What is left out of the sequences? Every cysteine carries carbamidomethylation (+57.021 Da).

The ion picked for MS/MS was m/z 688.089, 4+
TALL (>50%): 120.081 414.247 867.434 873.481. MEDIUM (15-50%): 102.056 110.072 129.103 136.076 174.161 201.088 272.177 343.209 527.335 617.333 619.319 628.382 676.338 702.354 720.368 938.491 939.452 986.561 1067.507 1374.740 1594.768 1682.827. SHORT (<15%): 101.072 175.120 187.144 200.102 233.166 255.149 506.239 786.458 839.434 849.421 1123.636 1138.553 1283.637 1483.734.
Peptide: DRYALTFAEAQEACHLSSATIAAPR
Confidence: secure
Modifications: only the fixed ones
Calculated mass: 2748.3290 Da
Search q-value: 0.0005
Protein: Neurocan core protein (Ncan, P55067)
Location: 168-192
Precursor neutral mass: 2748.327 Da
Stretches of unproven order: D1-A4, E12-A13, S18-A19
Peak identities:
101.072  imm Q
102.056  imm E
110.072  imm H
120.081  imm F
136.076  imm Y
175.120  y1
200.102  internal-AQ
201.088  internal-AE
255.149  y2-17
272.177  y2
343.209  y3
414.247  y4
506.239  b4
527.335  y5
619.319  b5
628.382  y6
702.354  b6-18
720.368  b6
786.458  y8
849.421  b7-18
867.434  b7
873.481  y9
938.491  b8
986.561  y10
1067.507  b9
1123.636  y11
1138.553  b10
1283.637  y12
1483.734  y14
1594.768  y15-17
1682.827  y16

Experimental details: In terms of species, the sample is from Rattus norvegicus. Recorded for this sample: material: primary hippocampal neurons, immunoprecipitate; time: 10 days in vitro. The proteins underwent trypsin digestion. Instrument = Q Exactive HF-X. Fragment m/z values are singly charged equivalents where a charge could be assigned, and as recorded otherwise.